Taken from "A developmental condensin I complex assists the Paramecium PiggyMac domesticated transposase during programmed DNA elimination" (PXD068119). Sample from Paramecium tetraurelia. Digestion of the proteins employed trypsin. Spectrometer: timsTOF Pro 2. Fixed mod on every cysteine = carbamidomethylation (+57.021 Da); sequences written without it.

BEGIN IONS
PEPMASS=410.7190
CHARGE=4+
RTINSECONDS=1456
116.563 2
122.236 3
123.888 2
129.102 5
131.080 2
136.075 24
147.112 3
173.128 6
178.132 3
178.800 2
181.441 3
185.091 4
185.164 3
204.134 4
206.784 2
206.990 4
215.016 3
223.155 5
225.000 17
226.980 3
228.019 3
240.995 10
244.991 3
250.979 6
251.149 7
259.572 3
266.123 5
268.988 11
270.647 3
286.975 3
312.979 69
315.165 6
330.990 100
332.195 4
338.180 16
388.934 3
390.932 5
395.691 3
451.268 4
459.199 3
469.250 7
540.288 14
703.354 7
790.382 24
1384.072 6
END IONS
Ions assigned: no assignments
ID: unknown